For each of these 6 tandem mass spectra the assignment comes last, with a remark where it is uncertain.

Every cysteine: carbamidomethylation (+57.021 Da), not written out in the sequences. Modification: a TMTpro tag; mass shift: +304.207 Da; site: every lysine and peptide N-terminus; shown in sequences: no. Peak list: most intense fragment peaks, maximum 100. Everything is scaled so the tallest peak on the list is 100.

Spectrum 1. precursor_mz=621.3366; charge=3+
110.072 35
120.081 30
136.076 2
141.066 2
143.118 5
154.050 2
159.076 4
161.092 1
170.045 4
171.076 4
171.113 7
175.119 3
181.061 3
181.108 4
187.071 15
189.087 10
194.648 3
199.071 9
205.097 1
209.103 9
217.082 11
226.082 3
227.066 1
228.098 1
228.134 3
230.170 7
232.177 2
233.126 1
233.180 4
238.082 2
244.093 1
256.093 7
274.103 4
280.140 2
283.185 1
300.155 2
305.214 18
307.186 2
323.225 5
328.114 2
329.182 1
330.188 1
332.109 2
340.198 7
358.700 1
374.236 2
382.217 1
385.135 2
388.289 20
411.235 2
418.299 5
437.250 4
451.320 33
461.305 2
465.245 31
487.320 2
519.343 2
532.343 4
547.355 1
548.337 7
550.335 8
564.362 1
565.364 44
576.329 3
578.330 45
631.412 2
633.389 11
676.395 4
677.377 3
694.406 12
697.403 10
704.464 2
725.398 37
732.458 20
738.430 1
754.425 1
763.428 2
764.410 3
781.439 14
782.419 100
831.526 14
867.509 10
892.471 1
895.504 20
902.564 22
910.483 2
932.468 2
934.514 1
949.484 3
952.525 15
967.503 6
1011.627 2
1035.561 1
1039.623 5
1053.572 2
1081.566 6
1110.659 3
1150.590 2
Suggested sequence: CLFGLGESENK (0.99)
Cleavages seen: 10 of 10
Peak labels: y1 (451.32) | y2 (565.36) | y2²⁺ (283.19) | y3 (694.41) | y4 (781.44) | y5 (910.48) | y6 (967.50) | b1 (465.25) | b2 (578.33) | b3 (725.40) | b4 (782.42) | b5 (895.50) | b6 (952.53) | b7 (1081.57) | y2-H2O (547.36) | y2-NH3 (548.34) | y3-H2O (676.40) | y3-NH3 (677.38) | y4-H2O (763.43) | y4-H2O²⁺ (382.22) | y5-H2O (892.47) | y6-H2O (949.48) | b4-H2O (764.41) | b6-H2O (934.51) | b8-H2O (1150.59) | a1 (437.25) | a2 (550.34) | a3 (697.40) | a4 (754.43) | a5 (867.51) | a7 (1053.57) | GL-CO internal (143.12) | GE-CO internal (159.08) | GL internal (171.11) | GE internal (187.07) | ES-CO internal (189.09) | ES-H2O internal (199.07) | FG internal (205.10) | ES internal (217.08) | EN-H2O internal (226.08) | GLG internal (228.13) | EN internal (244.09) | GES-H2O internal (256.09) | GES internal (274.10) | LGE internal (300.16) | F immonium (120.08) | intact tag (305.21)

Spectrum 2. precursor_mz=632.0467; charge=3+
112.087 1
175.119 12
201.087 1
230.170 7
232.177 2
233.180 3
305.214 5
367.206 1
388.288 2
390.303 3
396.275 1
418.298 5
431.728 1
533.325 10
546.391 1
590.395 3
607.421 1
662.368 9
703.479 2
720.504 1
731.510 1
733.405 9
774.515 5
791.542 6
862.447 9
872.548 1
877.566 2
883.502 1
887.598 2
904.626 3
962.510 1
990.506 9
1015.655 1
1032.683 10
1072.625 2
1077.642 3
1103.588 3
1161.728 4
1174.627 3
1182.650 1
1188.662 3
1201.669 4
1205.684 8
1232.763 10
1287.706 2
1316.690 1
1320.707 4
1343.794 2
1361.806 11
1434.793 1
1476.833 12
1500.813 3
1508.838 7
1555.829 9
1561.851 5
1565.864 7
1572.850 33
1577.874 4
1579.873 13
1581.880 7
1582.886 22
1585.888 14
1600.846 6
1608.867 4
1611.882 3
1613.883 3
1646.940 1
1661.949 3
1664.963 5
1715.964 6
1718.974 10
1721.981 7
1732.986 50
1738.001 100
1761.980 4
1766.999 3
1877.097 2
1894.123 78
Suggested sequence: DLVGELGDALRK (0.80); else LDVGELGDALRK (0.10)
Two adjacent residues could be the other way round.
Peak labels, assuming the first: y2 (607.42) | y3 (720.50) | y4 (791.54) | y4²⁺ (396.28) | y10 (1361.81) | b2 (533.33) | b8 (1103.59) | b9 (1174.63) | b10 (1287.71) | y2-NH3 (590.40) | y3-NH3 (703.48) | y4-NH3 (774.52) | y10-H2O (1343.79) | parent (1894.12) | R-NH3 immonium (112.09) | intact tag (305.21)

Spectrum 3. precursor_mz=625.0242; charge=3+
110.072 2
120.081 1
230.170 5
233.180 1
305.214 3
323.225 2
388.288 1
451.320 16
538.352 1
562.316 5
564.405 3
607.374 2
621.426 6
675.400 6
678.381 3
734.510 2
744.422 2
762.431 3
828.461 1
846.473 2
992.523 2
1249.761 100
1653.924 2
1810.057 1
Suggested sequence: AGELSTEM(ox)LGLK (0.99)
Cleavages seen: 8 of 11
Peak labels: y1 (451.32) | y2 (564.41) | y3 (621.43) | y4 (734.51) | b3 (562.32) | b4 (675.40) | b5 (762.43) | b7 (992.52) | b5-H2O (744.42) | intact tag (305.21)

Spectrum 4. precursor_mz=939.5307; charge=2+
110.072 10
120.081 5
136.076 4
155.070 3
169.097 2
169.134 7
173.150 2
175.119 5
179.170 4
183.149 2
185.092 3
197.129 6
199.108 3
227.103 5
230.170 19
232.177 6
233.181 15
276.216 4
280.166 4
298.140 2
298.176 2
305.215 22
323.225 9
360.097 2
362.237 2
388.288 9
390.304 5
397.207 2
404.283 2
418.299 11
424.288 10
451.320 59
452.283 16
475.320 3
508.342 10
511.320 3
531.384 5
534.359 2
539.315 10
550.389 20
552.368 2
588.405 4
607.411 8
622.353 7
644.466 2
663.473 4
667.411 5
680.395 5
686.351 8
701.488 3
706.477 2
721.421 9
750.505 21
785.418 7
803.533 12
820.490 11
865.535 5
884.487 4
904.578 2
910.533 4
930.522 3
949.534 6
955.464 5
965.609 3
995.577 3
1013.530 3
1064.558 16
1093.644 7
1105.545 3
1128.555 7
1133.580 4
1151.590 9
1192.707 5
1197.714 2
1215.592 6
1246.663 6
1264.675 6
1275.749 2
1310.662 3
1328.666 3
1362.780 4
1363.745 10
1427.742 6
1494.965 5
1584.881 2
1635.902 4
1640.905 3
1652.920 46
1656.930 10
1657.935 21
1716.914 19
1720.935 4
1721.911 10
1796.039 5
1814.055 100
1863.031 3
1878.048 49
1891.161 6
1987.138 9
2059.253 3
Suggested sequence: FSM(ox)VVEDSIVK (0.99)
Cleavages seen: 10 of 10
Peak labels: y1 (451.32) | y2 (550.39) | y3 (663.47) | y4 (750.51) | y5 (865.54) | y7 (1093.64) | y8 (1192.71) | b1 (452.28) | b2 (539.32) | b3 (686.35) | b4 (785.42) | b5 (884.49) | b6 (1013.53) | b7 (1128.56) | b8 (1215.59) | b9 (1328.67) | b10 (1427.74) | y9-CH4SO (1275.75) | y10-CH4SO (1362.78) | b3-CH4SO (622.35) | b4-CH4SO (721.42) | b5-CH4SO (820.49) | b6-CH4SO (949.53) | b7-CH4SO (1064.56) | b8-CH4SO (1151.59) | b9-CH4SO (1264.68) | b9-H2O (1310.66) | b10-CH4SO (1363.75) | a1 (424.29) | a2 (511.32) | parent-H2O²⁺ (930.52) | parent (1878.05) | F immonium (120.08) | intact tag (305.22)

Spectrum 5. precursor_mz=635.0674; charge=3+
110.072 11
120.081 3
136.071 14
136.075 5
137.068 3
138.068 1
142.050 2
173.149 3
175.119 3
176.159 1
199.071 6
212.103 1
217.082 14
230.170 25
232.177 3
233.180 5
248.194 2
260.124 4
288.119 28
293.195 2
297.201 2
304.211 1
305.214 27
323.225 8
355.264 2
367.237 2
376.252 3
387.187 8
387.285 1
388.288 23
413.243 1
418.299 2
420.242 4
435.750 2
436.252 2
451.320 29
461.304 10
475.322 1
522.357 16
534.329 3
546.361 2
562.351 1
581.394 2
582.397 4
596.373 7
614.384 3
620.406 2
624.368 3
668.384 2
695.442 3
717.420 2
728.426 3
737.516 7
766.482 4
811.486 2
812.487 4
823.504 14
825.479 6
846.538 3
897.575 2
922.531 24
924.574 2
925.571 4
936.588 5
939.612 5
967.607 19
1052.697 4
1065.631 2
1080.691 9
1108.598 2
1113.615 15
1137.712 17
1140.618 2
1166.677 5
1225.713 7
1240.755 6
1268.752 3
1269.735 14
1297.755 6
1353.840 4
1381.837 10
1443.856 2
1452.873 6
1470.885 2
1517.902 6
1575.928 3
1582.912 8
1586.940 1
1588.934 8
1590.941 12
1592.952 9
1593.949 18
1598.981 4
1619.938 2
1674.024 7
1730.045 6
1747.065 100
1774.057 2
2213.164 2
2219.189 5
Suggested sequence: KTEIGMLAK (0.99)
Cleavages seen: 8 of 8
Peak labels: y1 (451.32) | y2 (522.36) | y4 (766.48) | y5 (823.50) | y6 (936.59) | y7 (1065.63) | y8 (1166.68) | b1 (737.52) | b3 (967.61) | b4 (1080.69) | b5 (1137.71) | b6 (1268.75) | b7 (1381.84) | b8 (1452.87) | a3 (939.61) | a4 (1052.70) | a6 (1240.76) | a7 (1353.84) | intact tag (305.21)

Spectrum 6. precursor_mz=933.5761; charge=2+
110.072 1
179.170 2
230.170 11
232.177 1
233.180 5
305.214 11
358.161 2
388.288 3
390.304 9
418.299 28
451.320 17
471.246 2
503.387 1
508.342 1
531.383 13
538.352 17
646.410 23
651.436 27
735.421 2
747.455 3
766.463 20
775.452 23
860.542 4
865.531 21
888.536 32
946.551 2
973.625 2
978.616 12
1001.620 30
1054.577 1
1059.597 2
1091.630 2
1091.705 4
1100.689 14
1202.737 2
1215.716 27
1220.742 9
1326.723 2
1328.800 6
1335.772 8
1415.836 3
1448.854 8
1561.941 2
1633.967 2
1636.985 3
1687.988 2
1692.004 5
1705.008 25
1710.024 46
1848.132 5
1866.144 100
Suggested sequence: LIDELIVDLSK (0.99)
Cleavages seen: 10 of 10
Peak labels: y1 (451.32) | y2 (538.35) | y3 (651.44) | y4 (766.46) | y5 (865.53) | y6 (978.62) | y7 (1091.71) | y8 (1220.74) | y9 (1335.77) | y10 (1448.85) | b1 (418.30) | b2 (531.38) | b3 (646.41) | b4 (775.45) | b5 (888.54) | b6 (1001.62) | b7 (1100.69) | b8 (1215.72) | b9 (1328.80) | b10 (1415.84) | y8-H2O (1202.74) | a1 (390.30) | a2 (503.39) | a4 (747.46) | a5 (860.54) | a6 (973.63) | parent (1866.14) | IDE internal (358.16) | IDEL internal (471.25) | intact tag (305.21)

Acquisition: The origin of the sample is Python bivittatus. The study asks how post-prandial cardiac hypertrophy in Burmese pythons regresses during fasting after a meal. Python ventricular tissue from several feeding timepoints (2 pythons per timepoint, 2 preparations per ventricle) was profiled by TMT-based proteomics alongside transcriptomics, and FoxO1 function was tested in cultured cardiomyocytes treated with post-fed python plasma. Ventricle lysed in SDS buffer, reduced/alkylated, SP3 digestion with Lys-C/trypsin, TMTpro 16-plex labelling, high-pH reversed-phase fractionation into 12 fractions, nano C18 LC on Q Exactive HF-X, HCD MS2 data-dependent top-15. Digestion: trypsin. Data acquired on Q Exactive HF-X. These are deconvoluted peaks, so an ion of higher charge, the precursor included, can appear at its 1+ m/z.